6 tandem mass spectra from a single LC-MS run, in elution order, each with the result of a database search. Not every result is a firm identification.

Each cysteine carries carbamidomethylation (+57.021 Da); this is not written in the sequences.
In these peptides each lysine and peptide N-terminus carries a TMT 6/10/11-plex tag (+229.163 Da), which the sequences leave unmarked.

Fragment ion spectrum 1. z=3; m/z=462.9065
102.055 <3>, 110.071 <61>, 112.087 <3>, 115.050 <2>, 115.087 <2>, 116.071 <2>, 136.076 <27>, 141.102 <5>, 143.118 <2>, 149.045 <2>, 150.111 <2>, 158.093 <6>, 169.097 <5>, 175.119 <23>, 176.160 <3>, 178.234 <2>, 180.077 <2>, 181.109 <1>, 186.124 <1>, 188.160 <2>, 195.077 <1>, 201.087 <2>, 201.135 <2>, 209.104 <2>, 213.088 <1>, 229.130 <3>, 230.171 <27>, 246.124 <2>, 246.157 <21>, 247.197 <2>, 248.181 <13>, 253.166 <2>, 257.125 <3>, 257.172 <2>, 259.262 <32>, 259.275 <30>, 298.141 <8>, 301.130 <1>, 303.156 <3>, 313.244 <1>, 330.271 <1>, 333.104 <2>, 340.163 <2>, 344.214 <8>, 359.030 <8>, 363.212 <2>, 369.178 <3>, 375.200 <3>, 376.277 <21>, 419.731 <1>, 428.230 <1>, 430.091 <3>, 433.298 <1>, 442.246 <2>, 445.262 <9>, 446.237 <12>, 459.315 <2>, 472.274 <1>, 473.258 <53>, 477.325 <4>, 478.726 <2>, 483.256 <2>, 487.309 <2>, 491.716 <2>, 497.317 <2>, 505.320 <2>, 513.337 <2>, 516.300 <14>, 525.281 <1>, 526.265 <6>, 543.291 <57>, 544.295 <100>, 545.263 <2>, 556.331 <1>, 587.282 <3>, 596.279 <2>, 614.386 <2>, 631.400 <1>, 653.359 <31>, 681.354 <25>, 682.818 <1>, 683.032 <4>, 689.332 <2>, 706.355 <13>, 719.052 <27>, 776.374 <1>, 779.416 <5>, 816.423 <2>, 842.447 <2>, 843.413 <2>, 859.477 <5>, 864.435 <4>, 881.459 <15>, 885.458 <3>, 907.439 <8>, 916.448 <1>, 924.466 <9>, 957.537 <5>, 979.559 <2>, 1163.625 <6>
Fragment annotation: 175.12 y1+ | 246.16 y2+ | 375.20 y3+ | 446.24 y4+ | 543.29 y5+ | 706.36 y6+ | 843.41 y7+ | 344.21 b1+ | 473.26 b2+ | 544.30 b3+ | 681.35 b4+ | 158.09 y1-NH3+ | 229.13 y2-NH3+ | 428.23 y4-H2O+ | 525.28 y5-H2O+ | 526.27 y5-NH3+ | 689.33 y6-NH3+ | 445.26 a2+ | 516.30 a3+ | 653.36 a4+ | 141.10 PA-CO internal | 169.10 PA internal | 181.11 AH-CO internal | 201.09 EA internal | 209.10 AH internal | 298.14 PAE internal | 301.13 HY internal | 369.18 PAEA internal | 102.06 imm. E | 110.07 imm. H | 112.09 imm. R-NH3 | 136.08 imm. Y | 230.17 intact tag
Top candidate: NEAHYPAEAR
P(correct): 90%
Matched intensity: 65%
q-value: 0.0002
Species: Bacillus subtilis

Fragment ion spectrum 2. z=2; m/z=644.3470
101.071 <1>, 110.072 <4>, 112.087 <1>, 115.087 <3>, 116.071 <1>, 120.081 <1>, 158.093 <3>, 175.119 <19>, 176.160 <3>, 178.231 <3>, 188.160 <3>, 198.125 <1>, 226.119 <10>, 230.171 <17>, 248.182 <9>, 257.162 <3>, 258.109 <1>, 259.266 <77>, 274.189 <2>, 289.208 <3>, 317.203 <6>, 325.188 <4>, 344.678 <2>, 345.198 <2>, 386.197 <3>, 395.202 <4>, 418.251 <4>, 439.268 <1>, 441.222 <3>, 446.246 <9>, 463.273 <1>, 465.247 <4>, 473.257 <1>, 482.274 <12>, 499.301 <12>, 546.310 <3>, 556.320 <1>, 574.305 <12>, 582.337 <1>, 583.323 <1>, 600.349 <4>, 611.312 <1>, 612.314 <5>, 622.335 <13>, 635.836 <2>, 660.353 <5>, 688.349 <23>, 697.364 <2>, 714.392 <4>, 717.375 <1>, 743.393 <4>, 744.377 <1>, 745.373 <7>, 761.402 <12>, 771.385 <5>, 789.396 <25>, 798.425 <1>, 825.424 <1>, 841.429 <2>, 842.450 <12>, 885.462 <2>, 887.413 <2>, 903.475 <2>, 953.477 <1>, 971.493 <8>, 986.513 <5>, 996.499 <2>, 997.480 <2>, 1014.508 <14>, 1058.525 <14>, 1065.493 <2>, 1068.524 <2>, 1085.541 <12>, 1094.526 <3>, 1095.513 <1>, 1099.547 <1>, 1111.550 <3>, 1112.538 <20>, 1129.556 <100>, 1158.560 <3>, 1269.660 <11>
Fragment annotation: 175.12 y1+ | 274.19 y2+ | 499.30 y4+ | 600.35 y5+ | 714.39 y6+ | 842.45 y7+ | 971.49 y8+ | 317.20 b1+ | 446.25 b2+ | 574.31 b3+ | 688.35 b4+ | 789.40 b5+ | 1014.51 b7+ | 158.09 y1-NH3+ | 257.16 y2-NH3+ | 482.27 y4-NH3+ | 582.34 y5-H2O+ | 583.32 y5-NH3+ | 697.36 y6-NH3+ | 825.42 y7-NH3+ | 953.48 y8-H2O+ | 771.39 b5-H2O+ | 996.50 b7-H2O+ | 997.48 b7-NH3+ | 289.21 a1+ | 418.25 a2+ | 546.31 a3+ | 660.35 a4+ | 761.40 a5+ | 986.51 a7+ | 635.84 prec-NH3++ | 325.19 PQV internal | 101.07 imm. Q | 112.09 imm. R-NH3 | 230.17 intact tag
Top candidate: SEQNTPQVR
P(correct): 99%
Matched intensity: 40%
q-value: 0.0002
Species: Bacillus subtilis

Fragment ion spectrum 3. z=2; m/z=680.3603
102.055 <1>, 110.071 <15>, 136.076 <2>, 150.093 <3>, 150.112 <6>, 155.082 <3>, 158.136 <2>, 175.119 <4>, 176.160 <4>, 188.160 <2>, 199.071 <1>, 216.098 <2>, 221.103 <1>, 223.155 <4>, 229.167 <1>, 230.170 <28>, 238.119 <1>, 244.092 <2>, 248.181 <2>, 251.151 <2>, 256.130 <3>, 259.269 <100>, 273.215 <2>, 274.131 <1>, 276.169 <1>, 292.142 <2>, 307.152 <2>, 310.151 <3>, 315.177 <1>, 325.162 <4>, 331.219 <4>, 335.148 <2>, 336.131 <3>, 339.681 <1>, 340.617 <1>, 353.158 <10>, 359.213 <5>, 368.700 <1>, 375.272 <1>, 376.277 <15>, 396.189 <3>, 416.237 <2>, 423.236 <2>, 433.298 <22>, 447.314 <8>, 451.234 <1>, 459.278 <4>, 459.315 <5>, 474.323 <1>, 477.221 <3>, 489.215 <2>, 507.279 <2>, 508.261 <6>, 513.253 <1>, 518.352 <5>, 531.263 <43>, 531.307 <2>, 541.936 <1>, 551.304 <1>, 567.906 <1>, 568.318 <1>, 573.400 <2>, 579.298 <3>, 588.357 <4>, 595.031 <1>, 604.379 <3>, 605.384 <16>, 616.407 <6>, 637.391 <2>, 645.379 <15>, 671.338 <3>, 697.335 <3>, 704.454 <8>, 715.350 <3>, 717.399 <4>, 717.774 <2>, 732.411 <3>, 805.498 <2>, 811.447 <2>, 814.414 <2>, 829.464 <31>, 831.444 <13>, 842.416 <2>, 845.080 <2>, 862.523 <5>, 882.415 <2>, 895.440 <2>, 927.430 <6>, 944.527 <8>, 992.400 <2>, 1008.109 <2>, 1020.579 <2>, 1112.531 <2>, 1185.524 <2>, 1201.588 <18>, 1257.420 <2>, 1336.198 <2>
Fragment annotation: 376.28 y1+ | 433.30 y2+ | 645.38 y4+ | 732.41 y5+ | 829.46 y6+ | 359.21 b1+ | 416.24 b2+ | 531.26 b3+ | 715.35 b5+ | 927.43 b7+ | 811.45 y6-H2O+ | 513.25 b3-H2O+ | 697.34 b5-H2O+ | 331.22 a1+ | 102.06 imm. E | 230.17 intact tag
Top candidate: EGDPSPDGK
P(correct): 99%
Matched intensity: 33%
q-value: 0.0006
Species: Bacillus subtilis

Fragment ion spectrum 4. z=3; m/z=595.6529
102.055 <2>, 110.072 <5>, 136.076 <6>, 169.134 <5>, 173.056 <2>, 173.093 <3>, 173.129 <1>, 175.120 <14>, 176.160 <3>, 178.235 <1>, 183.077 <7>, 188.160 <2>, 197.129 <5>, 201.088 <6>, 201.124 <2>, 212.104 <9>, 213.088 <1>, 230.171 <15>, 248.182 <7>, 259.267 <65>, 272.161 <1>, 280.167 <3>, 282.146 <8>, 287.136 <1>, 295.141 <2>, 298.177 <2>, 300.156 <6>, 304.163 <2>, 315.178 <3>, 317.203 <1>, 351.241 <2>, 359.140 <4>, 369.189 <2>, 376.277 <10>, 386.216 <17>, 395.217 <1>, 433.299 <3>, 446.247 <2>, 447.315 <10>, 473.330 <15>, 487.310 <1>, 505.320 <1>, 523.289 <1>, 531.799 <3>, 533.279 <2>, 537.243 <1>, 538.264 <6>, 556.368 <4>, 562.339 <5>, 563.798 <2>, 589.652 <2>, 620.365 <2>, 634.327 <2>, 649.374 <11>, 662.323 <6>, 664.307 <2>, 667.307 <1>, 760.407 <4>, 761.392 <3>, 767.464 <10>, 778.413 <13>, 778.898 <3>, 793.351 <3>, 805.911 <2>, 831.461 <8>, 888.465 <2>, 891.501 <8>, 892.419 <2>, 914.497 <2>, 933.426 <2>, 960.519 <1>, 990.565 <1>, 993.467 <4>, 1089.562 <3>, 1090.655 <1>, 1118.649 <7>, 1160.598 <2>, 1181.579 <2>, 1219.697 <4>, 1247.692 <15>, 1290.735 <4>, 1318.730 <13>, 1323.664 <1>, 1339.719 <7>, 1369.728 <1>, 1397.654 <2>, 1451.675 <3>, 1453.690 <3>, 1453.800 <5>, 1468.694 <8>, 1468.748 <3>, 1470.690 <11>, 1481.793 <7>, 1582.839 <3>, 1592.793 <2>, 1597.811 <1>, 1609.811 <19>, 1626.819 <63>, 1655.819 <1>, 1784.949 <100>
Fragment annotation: 175.12 y1+ | 304.16 y2+ | 538.26 y4+ | 667.31 y5+ | 1339.72 y9+ | 1468.75 y10+ | 317.20 b1+ | 446.25 b2+ | 533.28 b3+ | 662.32 b4+ | 761.39 b5+ | 1118.65 b6+ | 1247.69 b7+ | 1318.73 b8+ | 1481.79 b9+ | 287.14 y2-NH3+ | 634.33 a4+ | 1090.66 a6+ | 1219.70 a7+ | 1290.74 a8+ | 1453.80 a9+ | 589.65 prec-H2O+++ | 1784.95 prec+ | 102.06 imm. E | 136.08 imm. Y | 230.17 intact tag
Top candidate: SESEVKEAYER
P(correct): 99%
Matched intensity: 35%
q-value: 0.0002
Species: Bacillus subtilis

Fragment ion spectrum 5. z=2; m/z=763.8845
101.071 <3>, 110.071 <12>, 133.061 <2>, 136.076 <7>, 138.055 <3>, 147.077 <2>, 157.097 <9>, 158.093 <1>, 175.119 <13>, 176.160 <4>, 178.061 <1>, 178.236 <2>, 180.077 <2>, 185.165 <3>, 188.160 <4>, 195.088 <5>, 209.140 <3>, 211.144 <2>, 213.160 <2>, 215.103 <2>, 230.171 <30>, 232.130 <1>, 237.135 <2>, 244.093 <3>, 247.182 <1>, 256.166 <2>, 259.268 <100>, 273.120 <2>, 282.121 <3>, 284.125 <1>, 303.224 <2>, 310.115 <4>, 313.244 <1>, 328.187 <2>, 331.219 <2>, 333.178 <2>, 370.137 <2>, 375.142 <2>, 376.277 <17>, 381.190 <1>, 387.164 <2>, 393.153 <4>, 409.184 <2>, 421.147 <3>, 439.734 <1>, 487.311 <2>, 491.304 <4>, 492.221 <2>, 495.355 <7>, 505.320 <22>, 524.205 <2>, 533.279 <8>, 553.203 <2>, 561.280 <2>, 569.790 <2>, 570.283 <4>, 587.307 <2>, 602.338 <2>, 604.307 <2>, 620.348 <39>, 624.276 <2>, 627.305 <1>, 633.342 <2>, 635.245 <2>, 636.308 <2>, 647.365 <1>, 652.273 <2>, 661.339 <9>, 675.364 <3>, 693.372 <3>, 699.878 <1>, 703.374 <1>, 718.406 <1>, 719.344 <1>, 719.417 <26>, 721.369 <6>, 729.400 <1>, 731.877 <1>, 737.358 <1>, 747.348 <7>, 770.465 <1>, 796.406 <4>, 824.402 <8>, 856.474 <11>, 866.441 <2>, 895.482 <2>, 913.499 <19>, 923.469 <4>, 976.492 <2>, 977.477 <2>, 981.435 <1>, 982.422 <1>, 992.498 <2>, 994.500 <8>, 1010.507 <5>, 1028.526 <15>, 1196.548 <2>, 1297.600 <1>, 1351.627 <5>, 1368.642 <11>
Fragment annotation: 175.12 y1+ | 604.31 y5+ | 703.37 y6+ | 866.44 y7+ | 994.50 y8+ | 1196.55 y10+ | 331.22 b1+ | 533.28 b3+ | 661.34 b4+ | 824.40 b5+ | 923.47 b6+ | 1010.51 b7+ | 158.09 y1-NH3+ | 273.12 y2-NH3+ | 387.16 y3-NH3+ | 976.49 y8-H2O+ | 977.48 y8-NH3+ | 992.50 b7-H2O+ | 303.22 a1+ | 633.34 a4+ | 796.41 a5+ | 101.07 imm. Q | 136.08 imm. Y | 230.17 intact tag
Top candidate: TSDQYVSLNDR
P(correct): 90%
Matched intensity: 22%
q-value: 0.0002
Species: Bacillus subtilis

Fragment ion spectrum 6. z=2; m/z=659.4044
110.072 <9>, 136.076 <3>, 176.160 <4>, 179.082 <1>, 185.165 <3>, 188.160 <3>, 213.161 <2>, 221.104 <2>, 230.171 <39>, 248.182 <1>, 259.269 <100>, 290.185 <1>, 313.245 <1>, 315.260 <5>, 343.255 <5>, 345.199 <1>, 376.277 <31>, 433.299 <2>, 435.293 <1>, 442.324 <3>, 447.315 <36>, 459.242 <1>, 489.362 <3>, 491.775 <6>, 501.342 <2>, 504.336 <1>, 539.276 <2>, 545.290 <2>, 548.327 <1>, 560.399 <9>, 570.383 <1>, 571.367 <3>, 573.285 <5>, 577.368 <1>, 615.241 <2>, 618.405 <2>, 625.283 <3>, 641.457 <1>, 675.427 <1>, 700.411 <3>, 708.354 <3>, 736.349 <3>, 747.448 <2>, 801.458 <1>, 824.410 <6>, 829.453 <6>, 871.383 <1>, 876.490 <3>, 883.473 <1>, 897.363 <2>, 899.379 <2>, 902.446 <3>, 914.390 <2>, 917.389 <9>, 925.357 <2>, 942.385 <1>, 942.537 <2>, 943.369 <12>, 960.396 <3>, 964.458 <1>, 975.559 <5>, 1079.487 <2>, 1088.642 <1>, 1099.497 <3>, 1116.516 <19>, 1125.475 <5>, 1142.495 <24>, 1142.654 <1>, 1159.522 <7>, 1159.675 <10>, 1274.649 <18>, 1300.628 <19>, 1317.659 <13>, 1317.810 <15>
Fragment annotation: 376.28 y1+ | 489.36 y2+ | 618.41 y3+ | 747.45 y4+ | 876.49 y5+ | 975.56 y6+ | 343.26 b1+ | 442.32 b2+ | 571.37 b3+ | 700.41 b4+ | 829.45 b5+ | 942.54 b6+ | 315.26 a1+ | 801.46 a5+ | 1317.81 prec+ | 230.17 intact tag
Top candidate: IVEEEIK
P(correct): 45%
Competing matches: IVEEELK, probability 45%
Leucine and isoleucine cannot be told apart here.

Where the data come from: Taxonomy: Bacillus subtilis PY79. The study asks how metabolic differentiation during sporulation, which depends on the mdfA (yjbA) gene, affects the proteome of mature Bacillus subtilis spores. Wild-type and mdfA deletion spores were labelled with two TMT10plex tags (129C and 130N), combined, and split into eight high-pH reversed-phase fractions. The sample: strain: PY79; material: mature spores; extract: high pH reversed-phase peptide fraction; fraction: 1. Protein cleavage by trypsin. Acquired on Orbitrap Fusion.